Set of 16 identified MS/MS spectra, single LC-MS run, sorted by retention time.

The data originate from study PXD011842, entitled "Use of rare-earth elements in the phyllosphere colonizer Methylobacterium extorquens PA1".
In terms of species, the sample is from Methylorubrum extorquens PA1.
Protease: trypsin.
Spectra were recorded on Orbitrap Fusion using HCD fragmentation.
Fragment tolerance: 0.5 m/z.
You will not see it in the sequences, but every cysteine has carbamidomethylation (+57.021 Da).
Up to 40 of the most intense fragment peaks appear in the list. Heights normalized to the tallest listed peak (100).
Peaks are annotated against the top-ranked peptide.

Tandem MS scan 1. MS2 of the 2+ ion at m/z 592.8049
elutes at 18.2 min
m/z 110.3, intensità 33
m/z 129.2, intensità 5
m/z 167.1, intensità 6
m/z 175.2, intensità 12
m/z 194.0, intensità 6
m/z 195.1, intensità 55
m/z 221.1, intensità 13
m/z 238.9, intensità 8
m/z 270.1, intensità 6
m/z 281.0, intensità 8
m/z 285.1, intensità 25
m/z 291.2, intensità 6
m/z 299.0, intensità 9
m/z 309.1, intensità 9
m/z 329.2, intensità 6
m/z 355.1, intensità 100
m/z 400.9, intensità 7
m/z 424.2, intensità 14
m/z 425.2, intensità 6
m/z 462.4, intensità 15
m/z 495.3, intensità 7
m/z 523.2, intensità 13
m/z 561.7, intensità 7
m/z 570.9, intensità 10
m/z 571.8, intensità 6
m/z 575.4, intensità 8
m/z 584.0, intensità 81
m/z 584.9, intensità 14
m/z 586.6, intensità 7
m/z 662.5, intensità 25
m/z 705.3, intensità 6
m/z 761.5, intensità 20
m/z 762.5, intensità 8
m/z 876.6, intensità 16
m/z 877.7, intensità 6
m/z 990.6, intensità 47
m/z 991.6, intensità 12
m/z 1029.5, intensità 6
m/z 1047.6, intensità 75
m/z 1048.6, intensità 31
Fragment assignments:
167.1,a2
175.2,y1
195.1,b2
281.0,a3 or y5++
291.2,b3-H2O
309.1,b3
424.2,b4
462.4,y4
495.3,a5
523.2,b5
584.0,precursor-H2O++
662.5,y6
705.3,b7-H2O
761.5,y7
762.5,y7 M+1
876.6,y8
877.7,y8 M+1
990.6,y9
991.6,y9 M+1
1029.5,y10-H2O
1047.6,y10
1048.6,y10 M+1
Proposed sequence: HGNDVTVSVTR
Probability correct: 99%

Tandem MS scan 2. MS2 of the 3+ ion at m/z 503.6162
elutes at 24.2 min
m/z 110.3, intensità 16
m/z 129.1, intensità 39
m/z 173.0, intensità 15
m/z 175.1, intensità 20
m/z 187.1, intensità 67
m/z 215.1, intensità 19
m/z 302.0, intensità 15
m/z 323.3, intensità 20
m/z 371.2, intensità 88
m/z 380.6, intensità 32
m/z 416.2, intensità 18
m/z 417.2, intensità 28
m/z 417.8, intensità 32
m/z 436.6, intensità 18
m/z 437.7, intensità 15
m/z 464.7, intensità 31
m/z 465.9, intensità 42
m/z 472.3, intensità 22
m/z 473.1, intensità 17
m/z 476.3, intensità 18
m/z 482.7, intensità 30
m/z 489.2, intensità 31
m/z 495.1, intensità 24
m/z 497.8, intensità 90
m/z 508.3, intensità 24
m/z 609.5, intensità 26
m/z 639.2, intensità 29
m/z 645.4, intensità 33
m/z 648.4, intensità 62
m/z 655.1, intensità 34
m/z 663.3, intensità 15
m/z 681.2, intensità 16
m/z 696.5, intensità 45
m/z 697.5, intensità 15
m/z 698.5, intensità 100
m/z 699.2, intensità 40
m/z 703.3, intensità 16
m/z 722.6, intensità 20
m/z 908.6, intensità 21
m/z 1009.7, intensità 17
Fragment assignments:
110.3,immonium H
173.0,a2
175.1,y1
371.2,y3
465.9,y12+++
472.3,a5
497.8,precursor-H2O+++
508.3,y4
609.5,y5 or b11-H2O++
655.1,y11++
698.5,y12++
722.6,y6
908.6,y7
1009.7,y8
Proposed sequence: ISGNKTWITHPVR
Probability correct: 99%

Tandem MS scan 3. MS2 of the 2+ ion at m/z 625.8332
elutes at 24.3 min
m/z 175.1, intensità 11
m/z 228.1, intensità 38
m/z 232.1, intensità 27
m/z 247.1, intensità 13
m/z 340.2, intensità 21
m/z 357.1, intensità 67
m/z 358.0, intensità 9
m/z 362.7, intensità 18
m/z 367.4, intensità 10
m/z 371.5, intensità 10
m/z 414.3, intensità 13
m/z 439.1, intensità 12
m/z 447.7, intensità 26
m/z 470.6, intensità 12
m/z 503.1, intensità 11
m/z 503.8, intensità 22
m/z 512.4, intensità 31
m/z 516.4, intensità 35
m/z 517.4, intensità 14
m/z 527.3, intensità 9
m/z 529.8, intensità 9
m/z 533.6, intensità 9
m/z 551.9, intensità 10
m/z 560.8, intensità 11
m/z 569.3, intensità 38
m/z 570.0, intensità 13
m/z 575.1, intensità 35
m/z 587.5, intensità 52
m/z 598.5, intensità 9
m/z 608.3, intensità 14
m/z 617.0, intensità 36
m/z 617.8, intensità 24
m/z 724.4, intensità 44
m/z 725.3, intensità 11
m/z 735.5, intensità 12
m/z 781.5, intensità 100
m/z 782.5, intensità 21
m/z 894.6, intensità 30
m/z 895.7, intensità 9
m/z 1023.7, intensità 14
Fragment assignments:
175.1,y1
228.1,b2
232.1,y2
340.2,b3-NH3
357.1,b3
358.0,b3 M+1
512.4,y10++
516.4,y5
517.4,y5 M+1
527.3,b5
569.3,y11++
587.5,y6
617.0,precursor-H2O++
724.4,y7
725.3,y7 M+1
735.5,b7
781.5,y8
782.5,y8 M+1
894.6,y9
895.7,y9 M+1
1023.7,y10
Proposed sequence: LNELGHANGIGR
Probability correct: 99%

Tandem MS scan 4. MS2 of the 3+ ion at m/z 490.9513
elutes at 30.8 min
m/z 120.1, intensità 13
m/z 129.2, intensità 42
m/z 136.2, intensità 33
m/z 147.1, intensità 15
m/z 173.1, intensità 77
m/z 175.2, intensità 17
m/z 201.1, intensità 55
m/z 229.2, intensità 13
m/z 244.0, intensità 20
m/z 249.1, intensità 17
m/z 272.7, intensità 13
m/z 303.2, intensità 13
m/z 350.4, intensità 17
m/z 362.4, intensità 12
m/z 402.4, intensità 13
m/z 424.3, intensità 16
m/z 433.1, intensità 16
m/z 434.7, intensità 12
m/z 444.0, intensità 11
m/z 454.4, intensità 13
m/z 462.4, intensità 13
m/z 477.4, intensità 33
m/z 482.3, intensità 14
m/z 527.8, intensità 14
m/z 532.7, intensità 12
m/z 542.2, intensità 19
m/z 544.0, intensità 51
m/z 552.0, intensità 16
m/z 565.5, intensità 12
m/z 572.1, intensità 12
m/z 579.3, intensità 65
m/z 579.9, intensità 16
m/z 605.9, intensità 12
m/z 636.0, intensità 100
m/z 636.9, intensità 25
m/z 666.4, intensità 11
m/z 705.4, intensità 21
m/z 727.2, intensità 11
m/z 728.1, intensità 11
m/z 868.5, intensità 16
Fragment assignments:
173.1,a2
175.2,y1
201.1,b2
272.7,y5++
402.4,y3
424.3,b5-H2O or y12+++
433.1,b13+++
544.0,y10++
579.3,y11++
636.0,y12++
Proposed sequence: SILAGKIDEAAARR
Probability correct: 90%

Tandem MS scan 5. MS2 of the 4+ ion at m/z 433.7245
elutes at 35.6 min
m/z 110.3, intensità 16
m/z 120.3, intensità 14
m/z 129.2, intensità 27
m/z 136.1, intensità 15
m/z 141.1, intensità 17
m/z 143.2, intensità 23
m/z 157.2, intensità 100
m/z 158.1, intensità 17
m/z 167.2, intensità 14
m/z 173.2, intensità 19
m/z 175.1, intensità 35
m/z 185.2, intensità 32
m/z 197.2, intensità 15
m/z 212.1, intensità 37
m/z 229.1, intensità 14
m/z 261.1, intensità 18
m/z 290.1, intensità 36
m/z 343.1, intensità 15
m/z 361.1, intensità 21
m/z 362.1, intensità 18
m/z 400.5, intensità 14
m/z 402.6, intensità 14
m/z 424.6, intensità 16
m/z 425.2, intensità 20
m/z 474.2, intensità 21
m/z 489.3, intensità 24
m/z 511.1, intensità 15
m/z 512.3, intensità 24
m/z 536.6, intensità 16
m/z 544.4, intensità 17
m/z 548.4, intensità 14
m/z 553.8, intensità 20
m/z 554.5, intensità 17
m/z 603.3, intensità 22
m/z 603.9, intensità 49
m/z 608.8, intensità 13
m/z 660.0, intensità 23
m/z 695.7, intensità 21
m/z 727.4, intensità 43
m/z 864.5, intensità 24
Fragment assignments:
110.3,immonium H
157.2,a2 or y1-H2O
167.2,b2-H2O
175.1,y1
185.2,b2
290.1,y2
343.1,b4
489.3,y8++
553.8,y9++
603.3,y10++
660.0,y11++
695.7,y12++
727.4,y6
864.5,y7
Proposed sequence: AIGTALVEIHGQHDDR
Probability correct: 99%

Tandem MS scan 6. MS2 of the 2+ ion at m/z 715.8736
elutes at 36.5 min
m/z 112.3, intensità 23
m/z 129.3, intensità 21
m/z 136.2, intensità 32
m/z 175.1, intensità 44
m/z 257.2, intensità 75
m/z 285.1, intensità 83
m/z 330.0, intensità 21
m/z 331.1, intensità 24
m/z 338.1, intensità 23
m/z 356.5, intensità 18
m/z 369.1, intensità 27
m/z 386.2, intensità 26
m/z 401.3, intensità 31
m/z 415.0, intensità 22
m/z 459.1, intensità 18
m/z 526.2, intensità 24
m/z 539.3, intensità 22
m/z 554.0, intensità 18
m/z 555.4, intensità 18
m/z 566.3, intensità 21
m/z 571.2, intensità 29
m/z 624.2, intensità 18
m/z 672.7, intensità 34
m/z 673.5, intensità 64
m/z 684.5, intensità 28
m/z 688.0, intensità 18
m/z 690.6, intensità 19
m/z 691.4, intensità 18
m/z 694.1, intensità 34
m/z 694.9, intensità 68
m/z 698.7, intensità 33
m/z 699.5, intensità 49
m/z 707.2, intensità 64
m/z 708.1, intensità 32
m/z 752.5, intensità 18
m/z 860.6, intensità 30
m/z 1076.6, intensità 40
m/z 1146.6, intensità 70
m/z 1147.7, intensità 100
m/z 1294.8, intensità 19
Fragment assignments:
175.1,y1
257.2,a2
285.1,b2
338.1,b3-H2O
571.2,b6
707.2,precursor-H2O++
860.6,y8
1146.6,y12
Proposed sequence: HFASGAGITAETIR
Probability correct: 90%

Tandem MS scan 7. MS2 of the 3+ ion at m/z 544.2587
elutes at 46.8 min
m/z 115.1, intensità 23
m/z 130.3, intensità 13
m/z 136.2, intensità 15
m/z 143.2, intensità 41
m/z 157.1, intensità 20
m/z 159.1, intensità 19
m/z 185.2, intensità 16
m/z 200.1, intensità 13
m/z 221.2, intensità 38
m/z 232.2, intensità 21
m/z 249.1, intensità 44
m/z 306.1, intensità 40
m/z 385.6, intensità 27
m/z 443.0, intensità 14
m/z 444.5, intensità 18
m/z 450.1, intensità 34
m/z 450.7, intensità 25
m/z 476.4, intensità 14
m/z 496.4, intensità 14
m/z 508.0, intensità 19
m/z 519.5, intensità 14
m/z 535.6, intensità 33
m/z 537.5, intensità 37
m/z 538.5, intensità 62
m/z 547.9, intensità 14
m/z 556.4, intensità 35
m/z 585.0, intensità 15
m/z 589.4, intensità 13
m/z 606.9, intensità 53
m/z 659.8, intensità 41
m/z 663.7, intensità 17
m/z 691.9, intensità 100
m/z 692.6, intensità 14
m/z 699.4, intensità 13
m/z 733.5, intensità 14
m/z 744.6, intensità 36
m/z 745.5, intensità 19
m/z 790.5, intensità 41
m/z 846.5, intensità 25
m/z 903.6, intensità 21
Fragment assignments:
136.2,immonium Y
157.1,y1-H2O
221.2,a2
232.2,b2-NH3
249.1,b2
306.1,b3
450.1,y6++
508.0,y7++
538.5,precursor-H2O+++
556.4,y8++
606.9,y9++
663.7,y10++
691.9,y11++
Proposed sequence: [Gln->pyro-Glu]-QHGLTPDEYERFR
Probability correct: 99%

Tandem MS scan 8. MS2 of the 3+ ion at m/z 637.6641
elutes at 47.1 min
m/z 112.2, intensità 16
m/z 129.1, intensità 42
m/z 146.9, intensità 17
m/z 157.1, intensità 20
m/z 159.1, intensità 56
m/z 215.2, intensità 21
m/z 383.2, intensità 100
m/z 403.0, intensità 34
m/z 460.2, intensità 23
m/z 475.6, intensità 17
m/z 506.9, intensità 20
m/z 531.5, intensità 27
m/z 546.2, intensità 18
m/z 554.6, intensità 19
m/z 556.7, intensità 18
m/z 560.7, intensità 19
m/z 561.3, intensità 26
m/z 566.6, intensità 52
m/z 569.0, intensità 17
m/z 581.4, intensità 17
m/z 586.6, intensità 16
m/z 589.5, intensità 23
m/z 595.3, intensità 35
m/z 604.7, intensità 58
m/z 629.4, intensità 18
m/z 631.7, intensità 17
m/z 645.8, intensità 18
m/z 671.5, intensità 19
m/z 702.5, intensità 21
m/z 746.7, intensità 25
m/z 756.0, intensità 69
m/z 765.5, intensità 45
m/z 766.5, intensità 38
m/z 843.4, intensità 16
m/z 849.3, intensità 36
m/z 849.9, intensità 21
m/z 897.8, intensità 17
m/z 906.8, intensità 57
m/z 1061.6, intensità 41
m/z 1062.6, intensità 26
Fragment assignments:
157.1,y1-H2O
159.1,immonium W
215.2,b2
475.6,y13+++
531.5,y10++
546.2,b15+++
566.6,y15+++
581.4,y5
586.6,y11-H2O++
595.3,y11++
604.7,y16+++
631.7,precursor-H2O+++
756.0,y14++
765.5,y7
849.3,y15++
906.8,y16++
1061.6,y10
1062.6,y10 M+1
Proposed sequence: VDWSAYKPAKPSFTGTR
Probability correct: 90%

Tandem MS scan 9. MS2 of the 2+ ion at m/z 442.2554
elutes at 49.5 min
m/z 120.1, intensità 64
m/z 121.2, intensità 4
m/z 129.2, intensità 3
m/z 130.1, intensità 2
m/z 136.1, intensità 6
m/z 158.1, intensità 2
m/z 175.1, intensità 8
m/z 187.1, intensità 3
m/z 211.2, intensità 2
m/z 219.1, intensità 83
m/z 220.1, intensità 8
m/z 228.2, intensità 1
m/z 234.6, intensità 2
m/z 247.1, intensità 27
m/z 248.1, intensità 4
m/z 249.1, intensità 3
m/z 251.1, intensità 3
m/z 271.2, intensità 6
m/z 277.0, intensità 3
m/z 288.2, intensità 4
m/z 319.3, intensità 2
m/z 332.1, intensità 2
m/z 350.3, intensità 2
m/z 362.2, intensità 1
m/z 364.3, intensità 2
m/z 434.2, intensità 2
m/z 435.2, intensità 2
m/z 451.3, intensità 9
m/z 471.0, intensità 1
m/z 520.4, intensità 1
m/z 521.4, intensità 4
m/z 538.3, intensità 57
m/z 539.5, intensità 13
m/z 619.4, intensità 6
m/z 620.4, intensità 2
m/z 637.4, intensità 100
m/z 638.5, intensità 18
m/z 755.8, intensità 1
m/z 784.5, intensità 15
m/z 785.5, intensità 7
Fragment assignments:
120.1,immonium F
136.1,immonium Y
175.1,y1
219.1,a2
247.1,b2
271.2,y2-NH3
288.2,y2
451.3,y3
521.4,y4-NH3
538.3,y4
539.5,y4 M+1
619.4,y5-H2O
637.4,y5
638.5,y5 M+1
784.5,y6
785.5,y6 M+1
Proposed sequence: VFVSYLR
Probability correct: 99%

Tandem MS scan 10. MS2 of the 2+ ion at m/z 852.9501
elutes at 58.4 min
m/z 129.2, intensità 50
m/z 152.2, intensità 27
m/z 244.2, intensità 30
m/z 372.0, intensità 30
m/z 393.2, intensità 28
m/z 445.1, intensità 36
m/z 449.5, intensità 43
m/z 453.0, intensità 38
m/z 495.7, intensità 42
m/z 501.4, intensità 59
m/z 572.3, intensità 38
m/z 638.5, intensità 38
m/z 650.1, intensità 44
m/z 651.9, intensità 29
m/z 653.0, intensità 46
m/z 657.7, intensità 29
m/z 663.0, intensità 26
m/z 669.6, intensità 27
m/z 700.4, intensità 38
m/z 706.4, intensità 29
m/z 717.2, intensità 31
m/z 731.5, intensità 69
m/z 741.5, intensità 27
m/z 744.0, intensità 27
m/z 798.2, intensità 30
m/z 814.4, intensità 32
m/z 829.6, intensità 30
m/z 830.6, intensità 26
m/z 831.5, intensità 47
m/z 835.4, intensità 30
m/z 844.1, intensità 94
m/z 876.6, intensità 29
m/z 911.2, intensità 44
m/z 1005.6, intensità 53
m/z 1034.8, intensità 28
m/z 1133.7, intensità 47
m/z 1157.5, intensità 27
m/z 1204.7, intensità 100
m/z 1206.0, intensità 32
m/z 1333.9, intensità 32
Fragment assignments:
129.2,b2
244.2,b3
501.4,y4
572.3,b6
700.4,b7
731.5,y12++
829.6,b8
844.1,precursor-H2O++
876.6,y7
1005.6,y8
1133.7,y9
1204.7,y10
1333.9,y11
Proposed sequence: GADKEAKEFLDLVNR
Probability correct: 99%

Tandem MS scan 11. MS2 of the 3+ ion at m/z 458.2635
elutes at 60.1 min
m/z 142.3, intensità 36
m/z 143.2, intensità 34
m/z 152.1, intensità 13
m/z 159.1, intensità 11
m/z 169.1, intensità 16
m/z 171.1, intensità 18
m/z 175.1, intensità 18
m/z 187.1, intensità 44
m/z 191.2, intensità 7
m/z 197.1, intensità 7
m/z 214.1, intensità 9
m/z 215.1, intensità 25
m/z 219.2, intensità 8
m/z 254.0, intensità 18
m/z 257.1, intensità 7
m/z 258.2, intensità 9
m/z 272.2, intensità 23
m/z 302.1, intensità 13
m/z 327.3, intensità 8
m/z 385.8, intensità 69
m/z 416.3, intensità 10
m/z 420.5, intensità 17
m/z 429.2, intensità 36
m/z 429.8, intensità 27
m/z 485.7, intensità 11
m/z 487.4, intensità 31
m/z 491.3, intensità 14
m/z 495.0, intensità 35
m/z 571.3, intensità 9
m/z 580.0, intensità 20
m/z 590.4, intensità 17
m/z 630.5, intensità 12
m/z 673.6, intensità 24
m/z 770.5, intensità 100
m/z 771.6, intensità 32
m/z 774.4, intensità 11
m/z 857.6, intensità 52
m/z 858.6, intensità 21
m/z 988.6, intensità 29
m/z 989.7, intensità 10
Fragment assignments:
152.1,y2++
159.1,immonium W
175.1,y1
187.1,a2
197.1,b2-H2O
215.1,b2
272.2,b3
302.1,b6++
385.8,y6++
416.3,y3
429.2,y7++
487.4,y4
495.0,y8++
580.0,y10++
630.5,y11++
673.6,y5
770.5,y6
771.6,y6 M+1
857.6,y7
858.6,y7 M+1
988.6,y8
989.7,y8 M+1
Proposed sequence: LTGLMSPWALKR
Probability correct: 99%

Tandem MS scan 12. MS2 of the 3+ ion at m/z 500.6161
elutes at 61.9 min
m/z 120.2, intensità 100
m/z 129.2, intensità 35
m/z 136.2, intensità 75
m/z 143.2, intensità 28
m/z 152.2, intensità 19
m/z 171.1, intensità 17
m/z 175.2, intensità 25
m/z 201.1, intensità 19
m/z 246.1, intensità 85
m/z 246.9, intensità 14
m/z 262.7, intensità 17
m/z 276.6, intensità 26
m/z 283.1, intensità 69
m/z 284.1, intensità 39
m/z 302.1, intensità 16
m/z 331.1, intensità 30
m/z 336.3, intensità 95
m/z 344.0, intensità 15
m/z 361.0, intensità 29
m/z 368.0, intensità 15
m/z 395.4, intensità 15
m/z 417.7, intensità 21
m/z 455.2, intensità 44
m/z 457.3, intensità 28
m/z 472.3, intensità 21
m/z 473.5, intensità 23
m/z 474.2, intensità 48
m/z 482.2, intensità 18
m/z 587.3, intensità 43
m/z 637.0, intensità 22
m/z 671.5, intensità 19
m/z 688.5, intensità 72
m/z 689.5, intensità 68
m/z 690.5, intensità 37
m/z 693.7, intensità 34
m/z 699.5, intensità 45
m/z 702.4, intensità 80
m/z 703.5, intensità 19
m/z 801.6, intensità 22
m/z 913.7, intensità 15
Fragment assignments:
120.2,immonium F
143.2,a2
171.1,b2
175.2,y1
246.1,y2
276.6,b5++
361.0,y3
455.2,b4
457.3,b8++
474.2,y4
587.3,y5
693.7,y12++
699.5,b6
702.4,y6
703.5,y6 M+1
Proposed sequence: LGRQPFVDLIDAR
Probability correct: 99%

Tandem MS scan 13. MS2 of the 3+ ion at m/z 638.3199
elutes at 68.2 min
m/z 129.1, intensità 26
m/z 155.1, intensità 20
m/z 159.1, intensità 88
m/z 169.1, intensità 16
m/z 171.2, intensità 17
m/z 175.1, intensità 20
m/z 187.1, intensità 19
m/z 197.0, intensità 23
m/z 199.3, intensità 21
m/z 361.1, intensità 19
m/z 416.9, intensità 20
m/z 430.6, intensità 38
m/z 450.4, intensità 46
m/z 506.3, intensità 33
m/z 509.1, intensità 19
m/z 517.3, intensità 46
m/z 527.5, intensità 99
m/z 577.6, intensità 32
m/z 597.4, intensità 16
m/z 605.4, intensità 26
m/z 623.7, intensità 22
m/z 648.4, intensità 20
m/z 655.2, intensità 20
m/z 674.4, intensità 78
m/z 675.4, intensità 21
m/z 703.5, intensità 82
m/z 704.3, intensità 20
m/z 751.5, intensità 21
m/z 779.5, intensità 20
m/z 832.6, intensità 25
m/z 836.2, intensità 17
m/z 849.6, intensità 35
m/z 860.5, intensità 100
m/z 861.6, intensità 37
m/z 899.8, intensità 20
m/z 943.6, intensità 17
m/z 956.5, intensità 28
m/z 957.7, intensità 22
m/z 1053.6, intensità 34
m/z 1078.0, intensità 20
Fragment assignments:
159.1,immonium W
175.1,y1
361.1,y3
430.6,b7++
450.4,y8++
506.3,b4
517.3,y5
527.5,y10++
674.4,b6
675.4,b6 M+1
703.5,y6
704.3,y6 M+1
860.5,b7
861.6,b7 M+1
956.5,y9
1053.6,y10
Proposed sequence: FRSDPAWPGPVWGVGER
Probability correct: 99%

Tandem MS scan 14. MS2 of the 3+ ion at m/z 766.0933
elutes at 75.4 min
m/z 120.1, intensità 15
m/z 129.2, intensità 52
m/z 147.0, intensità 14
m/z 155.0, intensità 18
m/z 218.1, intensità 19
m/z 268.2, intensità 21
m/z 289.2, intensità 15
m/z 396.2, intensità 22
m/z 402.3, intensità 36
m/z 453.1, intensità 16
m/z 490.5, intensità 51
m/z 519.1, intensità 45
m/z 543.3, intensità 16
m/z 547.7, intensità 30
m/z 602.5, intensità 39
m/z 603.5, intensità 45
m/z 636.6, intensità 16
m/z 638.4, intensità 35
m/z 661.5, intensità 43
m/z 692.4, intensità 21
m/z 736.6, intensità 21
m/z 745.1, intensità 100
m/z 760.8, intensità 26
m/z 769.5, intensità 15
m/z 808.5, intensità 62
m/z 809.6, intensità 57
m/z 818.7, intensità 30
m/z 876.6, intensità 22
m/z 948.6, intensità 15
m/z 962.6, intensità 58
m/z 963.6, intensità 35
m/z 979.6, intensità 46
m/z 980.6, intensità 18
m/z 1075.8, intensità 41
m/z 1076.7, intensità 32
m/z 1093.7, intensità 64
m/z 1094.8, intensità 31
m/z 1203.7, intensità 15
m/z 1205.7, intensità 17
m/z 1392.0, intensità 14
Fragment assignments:
120.1,immonium F
129.2,y1-H2O
147.0,y1
218.1,y2
289.2,y3
402.3,y4
490.5,y9++
519.1,y10++
547.7,y11++
602.5,b11++
636.6,y19+++
638.4,y6
661.5,b6
736.6,y15-NH3++
745.1,y15++
769.5,y7
808.5,b7
818.7,y16++
962.6,b9
963.6,b9 M+1
979.6,y9
980.6,y9 M+1
1075.8,b21++
1093.7,y11
1094.8,y11 M+1
1203.7,b11
1392.0,y14
Proposed sequence: KFNSAIFPGLQGGPLMHVIAAK
Probability correct: 99%

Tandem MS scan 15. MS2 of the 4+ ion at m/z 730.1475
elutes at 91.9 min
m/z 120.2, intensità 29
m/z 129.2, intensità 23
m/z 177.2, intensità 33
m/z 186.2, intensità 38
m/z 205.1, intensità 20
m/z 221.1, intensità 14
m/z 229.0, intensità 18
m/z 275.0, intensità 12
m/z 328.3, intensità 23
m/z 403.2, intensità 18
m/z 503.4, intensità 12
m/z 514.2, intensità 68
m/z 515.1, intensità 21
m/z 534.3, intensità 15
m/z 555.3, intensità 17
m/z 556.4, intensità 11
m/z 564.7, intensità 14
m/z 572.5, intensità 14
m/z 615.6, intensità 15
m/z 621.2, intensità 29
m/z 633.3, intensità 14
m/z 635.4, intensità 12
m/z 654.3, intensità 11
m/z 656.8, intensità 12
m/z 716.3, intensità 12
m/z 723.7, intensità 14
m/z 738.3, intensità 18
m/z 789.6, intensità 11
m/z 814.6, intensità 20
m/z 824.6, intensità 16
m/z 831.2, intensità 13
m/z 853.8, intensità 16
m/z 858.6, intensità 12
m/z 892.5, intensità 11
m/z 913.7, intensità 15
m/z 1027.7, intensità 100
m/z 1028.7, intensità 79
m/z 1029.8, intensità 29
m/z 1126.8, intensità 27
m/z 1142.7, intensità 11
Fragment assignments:
120.2,immonium F
129.2,y1-H2O
177.2,a2
205.1,b2
503.4,b5
514.2,b10++ or y9++
572.5,a6
621.2,b12++
723.7,y13++
814.6,b8
913.7,b9
1027.7,y9 or b10
1126.8,y10
Proposed sequence: GFLGKPTLVNNVMTFTAVPYILEHGAK
Probability correct: 90%

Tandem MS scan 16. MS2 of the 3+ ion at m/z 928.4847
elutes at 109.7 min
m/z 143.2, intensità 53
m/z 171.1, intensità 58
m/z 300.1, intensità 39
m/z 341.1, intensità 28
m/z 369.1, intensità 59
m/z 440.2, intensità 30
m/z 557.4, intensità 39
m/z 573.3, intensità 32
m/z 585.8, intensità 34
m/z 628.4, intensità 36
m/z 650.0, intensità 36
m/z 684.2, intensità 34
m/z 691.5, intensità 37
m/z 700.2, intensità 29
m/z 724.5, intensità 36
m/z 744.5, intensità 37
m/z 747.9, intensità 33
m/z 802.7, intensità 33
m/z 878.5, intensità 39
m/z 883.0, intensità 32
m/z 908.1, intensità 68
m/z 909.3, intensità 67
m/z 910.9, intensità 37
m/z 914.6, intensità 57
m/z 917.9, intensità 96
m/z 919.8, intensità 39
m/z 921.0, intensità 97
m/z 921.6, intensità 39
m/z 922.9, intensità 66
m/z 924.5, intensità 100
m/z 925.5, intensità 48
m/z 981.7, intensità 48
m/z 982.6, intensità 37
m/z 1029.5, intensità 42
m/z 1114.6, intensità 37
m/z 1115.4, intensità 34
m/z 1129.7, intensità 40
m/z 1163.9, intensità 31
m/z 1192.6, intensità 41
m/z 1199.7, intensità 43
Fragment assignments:
143.2,a2
171.1,b2
300.1,b3
369.1,y3
557.4,b6
724.5,y6
878.5,y17++
921.6,b19-H2O++
924.5,y8
925.5,y8 M+1
981.7,y9
982.6,y9 M+1
1029.5,y19++
1163.9,y22++
1192.6,y23++
1199.7,y11
Proposed sequence: AVETGVGIDWATAEALAFGSLLIEGHR
Probability correct: 90%